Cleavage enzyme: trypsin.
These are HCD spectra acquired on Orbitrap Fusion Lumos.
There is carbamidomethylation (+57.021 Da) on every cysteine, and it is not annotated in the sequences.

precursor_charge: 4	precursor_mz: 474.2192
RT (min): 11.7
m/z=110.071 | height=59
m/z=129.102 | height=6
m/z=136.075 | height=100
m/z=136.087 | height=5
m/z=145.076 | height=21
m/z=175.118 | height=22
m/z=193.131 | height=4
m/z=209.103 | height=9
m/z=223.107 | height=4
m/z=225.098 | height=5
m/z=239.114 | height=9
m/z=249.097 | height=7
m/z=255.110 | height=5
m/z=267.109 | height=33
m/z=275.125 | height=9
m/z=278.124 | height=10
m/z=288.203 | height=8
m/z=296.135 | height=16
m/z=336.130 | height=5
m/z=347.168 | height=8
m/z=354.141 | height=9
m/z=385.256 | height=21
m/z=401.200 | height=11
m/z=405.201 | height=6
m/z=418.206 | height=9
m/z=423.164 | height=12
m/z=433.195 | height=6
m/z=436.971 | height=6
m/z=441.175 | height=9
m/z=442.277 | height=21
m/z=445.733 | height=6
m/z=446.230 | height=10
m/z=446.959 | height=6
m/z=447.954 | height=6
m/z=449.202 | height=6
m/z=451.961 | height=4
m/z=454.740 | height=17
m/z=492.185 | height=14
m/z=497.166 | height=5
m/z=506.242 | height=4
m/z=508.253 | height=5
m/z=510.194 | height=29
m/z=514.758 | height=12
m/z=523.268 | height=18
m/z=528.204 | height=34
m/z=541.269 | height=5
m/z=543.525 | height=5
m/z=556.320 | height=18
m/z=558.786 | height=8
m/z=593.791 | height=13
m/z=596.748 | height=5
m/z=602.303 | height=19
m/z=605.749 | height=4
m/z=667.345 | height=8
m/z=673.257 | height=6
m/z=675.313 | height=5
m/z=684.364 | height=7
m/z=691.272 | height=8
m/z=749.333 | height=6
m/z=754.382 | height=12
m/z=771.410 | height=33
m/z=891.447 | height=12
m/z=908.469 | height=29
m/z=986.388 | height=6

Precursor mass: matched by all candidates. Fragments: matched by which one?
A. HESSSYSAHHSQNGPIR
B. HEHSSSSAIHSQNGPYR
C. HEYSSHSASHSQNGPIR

Choice A (HESSSYSAHHSQNGPIR). b and y ions matched to peaks: 19 for A, 2 for B and 12 for C.

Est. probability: 0.99
Assignments:
imm H 110.071
imm Y 136.075
y1 175.118
y3(2+) 193.131
internal AH 209.103
internal HS 225.098
a2 239.114
b2-18 249.097
b2 267.109
internal HH 275.125
internal SAH-18 278.124
y2 288.203
internal SAH 296.135
b3-18 336.130
b3 354.141
y3 385.256
b4-18 423.164
internal SAHH 433.195
b4 441.175
y4 442.277
y8-18(2+) 445.733
y8-17(2+) 446.230
y8(2+) 454.740
b5-18 510.194
y9-17(2+) 514.758
y9(2+) 523.268
b5 528.204
y5 556.320
y10(2+) 558.786
y11-17(2+) 593.791
b11-18(2+) 596.748
y11(2+) 602.303
b11(2+) 605.749
b6-18 673.257
b6 691.272
y7-17 754.382
y7 771.410
y8-17 891.447
y8 908.469
b9 986.388